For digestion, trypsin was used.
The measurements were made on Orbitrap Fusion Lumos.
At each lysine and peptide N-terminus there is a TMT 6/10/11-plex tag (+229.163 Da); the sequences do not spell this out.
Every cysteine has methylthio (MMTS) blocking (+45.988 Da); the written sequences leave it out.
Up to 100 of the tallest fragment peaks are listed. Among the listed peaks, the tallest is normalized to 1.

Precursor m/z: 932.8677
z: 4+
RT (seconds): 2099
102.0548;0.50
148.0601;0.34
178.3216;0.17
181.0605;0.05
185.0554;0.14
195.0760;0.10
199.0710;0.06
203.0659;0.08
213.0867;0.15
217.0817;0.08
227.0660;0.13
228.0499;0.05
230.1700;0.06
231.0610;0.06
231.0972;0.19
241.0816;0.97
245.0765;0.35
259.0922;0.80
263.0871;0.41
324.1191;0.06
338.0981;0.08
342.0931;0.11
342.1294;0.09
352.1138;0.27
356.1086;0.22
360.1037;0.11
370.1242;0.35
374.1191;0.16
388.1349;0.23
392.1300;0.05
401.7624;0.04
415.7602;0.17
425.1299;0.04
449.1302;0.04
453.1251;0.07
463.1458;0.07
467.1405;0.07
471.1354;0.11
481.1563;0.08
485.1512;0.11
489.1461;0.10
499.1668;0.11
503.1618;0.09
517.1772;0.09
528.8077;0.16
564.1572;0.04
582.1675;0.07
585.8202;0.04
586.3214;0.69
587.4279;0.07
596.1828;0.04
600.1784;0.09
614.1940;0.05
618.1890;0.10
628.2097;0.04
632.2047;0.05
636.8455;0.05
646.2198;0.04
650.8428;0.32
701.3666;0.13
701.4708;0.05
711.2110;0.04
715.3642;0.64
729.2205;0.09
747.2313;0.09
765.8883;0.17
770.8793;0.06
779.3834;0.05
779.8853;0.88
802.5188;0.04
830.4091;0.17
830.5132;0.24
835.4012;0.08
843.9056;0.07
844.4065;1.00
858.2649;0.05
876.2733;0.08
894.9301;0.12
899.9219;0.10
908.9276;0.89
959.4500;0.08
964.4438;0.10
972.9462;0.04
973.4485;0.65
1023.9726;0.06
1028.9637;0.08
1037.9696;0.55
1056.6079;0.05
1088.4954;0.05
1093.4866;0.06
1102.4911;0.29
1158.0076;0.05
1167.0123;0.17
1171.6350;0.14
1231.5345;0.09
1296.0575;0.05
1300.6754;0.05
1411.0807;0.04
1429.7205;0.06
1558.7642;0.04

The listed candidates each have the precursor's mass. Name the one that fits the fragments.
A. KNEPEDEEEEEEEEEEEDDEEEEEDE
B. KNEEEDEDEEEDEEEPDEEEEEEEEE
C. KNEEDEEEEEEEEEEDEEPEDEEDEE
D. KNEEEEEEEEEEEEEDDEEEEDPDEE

Pick A, KNEPEDEEEEEEEEEEEDDEEEEEDE. The counts of b and y ions that match are 26 for A, 5 for B, 6 for C and 6 for D.

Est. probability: 99%
What each peak is: 102.0548 (immonium E), 148.0601 (y1), 203.0659 (int(DD-CO)), 230.1700 (cleaved tag), 231.0610 (int(DD)), 231.0972 (int(EE-CO)), 241.0816 (int(EE-H2O)), 245.0765 (y2-H2O), 259.0922 (int(EE)), 263.0871 (y2), 324.1191 (int(PED-H2O)), 342.0931 (int(EDD-H2O)), 342.1294 (int(PED)), 360.1037 (int(EDD)), 370.1242 (int(EEE-H2O)), 374.1191 (y3-H2O), 388.1349 (int(EEE)), 392.1300 (y3), 415.7602 (b3 2+), 489.1461 (int(EEDD)), 503.1618 (y4-H2O), 517.1772 (int(EEEE)), 528.8077 (b5 2+), 586.3214 (b6 2+), 587.4279 (b1), 632.2047 (y5-H2O), 650.8428 (b7 2+), 701.4708 (b2), 715.3642 (b8 2+), 770.8793 (b9-H2O 2+), 779.8853 (b9 2+), 802.5188 (a3), 830.5132 (b3), 835.4012 (b10-H2O 2+), 844.4065 (b10 2+), 899.9219 (b11-H2O 2+), 908.9276 (b11 2+), 964.4438 (b12-H2O 2+), 973.4485 (b12 2+), 1028.9637 (b13-H2O 2+), 1037.9696 (b13 2+), 1056.6079 (b5), 1093.4866 (b14-H2O 2+), 1102.4911 (b14 2+), 1158.0076 (b15-H2O 2+), 1167.0123 (b15 2+), 1171.6350 (b6), 1231.5345 (b16 2+), 1296.0575 (b17 2+), 1300.6754 (b7), 1411.0807 (b19 2+), 1429.7205 (b8), 1558.7642 (b9)